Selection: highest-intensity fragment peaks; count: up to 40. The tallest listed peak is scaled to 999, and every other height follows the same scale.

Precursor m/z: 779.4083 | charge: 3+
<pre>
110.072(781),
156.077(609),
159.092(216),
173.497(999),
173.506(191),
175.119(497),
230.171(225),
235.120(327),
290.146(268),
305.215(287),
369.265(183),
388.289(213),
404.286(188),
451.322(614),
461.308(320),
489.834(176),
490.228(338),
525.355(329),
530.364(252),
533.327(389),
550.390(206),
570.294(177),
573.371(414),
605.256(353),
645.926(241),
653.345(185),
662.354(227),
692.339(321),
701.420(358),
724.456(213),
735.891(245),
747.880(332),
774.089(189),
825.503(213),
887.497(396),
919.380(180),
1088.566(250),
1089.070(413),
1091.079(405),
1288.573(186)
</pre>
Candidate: [+304.2071]-VEPAWHDQDETSSVK[+304.2071] (almost certain)
Modifications: a TMTpro tag on the N-terminus and a TMTpro tag on K15; Chemical formula: C90[13C]14H160N22[15N]4O34; Monoisotopic mass: 2335.1941 Da; Error: +3.8 ppm; Precursor neutral mass: 2335.203 Da; Order not fixed by the main ion series: P3-A4, H6-D7, Q8-E10
Ion assignments: 110.07 imm. H | 159.09 imm. W | 305.22 intact tag | 404.29 b1+ | 451.32 y1+ | 533.33 b2+ | 550.39 y2+ | 570.29 b7++ | 701.42 b4+ | 724.46 y4+ | 825.50 y5+ | 887.50 b5+
Further peaks fit a co-eluting peptide: [+304.2071]-K[+304.2071]IQALQQQADDAEDR, charge 3, m/z 779.76; its peaks: 175.12 y1+ | 290.15 y2+ | 490.23 y4+ | 605.26 y5+ | 919.38 y8+ | 1288.57 y11+

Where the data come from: Organism(s): Mus musculus. The proteins had been digested by trypsin. Fragment spectra were generated by HCD and measured on Orbitrap Fusion.